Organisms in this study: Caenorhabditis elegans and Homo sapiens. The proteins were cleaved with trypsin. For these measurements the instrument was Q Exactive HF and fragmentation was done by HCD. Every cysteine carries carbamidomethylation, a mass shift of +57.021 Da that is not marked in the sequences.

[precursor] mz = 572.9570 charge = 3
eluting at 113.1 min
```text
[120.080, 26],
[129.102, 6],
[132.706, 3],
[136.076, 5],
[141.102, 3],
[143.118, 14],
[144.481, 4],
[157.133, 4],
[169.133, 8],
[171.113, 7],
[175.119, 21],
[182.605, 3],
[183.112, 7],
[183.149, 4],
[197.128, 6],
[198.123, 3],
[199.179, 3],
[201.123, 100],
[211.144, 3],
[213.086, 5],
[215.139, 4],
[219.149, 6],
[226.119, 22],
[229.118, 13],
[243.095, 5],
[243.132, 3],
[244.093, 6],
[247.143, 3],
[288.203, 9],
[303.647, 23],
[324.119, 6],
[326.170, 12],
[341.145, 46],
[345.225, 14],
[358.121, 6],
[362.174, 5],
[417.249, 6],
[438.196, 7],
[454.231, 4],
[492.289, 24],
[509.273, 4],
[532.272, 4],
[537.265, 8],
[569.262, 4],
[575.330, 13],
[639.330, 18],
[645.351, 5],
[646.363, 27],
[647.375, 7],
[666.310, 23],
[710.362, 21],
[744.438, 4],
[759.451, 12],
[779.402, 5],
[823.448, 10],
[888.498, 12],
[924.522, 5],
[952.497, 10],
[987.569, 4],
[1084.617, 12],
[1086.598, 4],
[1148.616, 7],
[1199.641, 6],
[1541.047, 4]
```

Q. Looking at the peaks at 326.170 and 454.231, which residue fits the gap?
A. The residue mass of glutamine (Q) is 128.059, which matches the gap of 128.061.

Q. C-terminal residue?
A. R, arginine.

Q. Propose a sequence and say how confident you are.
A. DLPQDPVELAM(+15.99)FGLR (99%)

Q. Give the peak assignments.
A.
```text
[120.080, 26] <imm(F)>,
[129.102, 6] <?>,
[132.706, 3] <?>,
[136.076, 5] <?>,
[141.102, 3] <?>,
[143.118, 14] <int(GL-CO)>,
[144.481, 4] <?>,
[157.133, 4] <?>,
[169.133, 8] <int(PV-CO)>,
[171.113, 7] <int(GL)>,
[175.119, 21] <y1>,
[182.605, 3] <?>,
[183.112, 7] <?>,
[183.149, 4] <int(LP-CO)>,
[197.128, 6] <int(PV)>,
[198.123, 3] <int(PQ-CO)>,
[199.179, 3] <?>,
[201.123, 100] <a2>,
[211.144, 3] <int(LP)>,
[213.086, 5] <int(DP)>,
[215.139, 4] <int(EL-CO)>,
[219.149, 6] <?>,
[226.119, 22] <int(PQ)>,
[229.118, 13] <b2>,
[243.095, 5] <?>,
[243.132, 3] <int(EL)>,
[244.093, 6] <int(QD)>,
[247.143, 3] <?>,
[288.203, 9] <y2>,
[303.647, 23] <?>,
[324.119, 6] <?>,
[326.170, 12] <b3>,
[341.145, 46] <int(PQD)>,
[345.225, 14] <y3>,
[358.121, 6] <?>,
[362.174, 5] <?>,
[417.249, 6] <?>,
[438.196, 7] <int(PQDP)>,
[454.231, 4] <b4>,
[492.289, 24] <y4>,
[509.273, 4] <?>,
[532.272, 4] <?>,
[537.265, 8] <int(PQDPV)>,
[569.262, 4] <b5>,
[575.330, 13] <y5-CH4SO>,
[639.330, 18] <y5>,
[645.351, 5] <?>,
[646.363, 27] <y6-CH4SO>,
[647.375, 7] <?>,
[666.310, 23] <b6>,
[710.362, 21] <y6>,
[744.438, 4] <?>,
[759.451, 12] <y7-CH4SO>,
[779.402, 5] <?>,
[823.448, 10] <y7>,
[888.498, 12] <y8-CH4SO>,
[924.522, 5] <?>,
[952.497, 10] <y8>,
[987.569, 4] <y9-CH4SO>,
[1084.617, 12] <y10-CH4SO>,
[1086.598, 4] <?>,
[1148.616, 7] <y10>,
[1199.641, 6] <y11-CH4SO>,
[1541.047, 4] <?>
```

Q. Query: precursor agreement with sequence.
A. Taking 572.9590 as the calculated m/z, the error equals -3.5 ppm.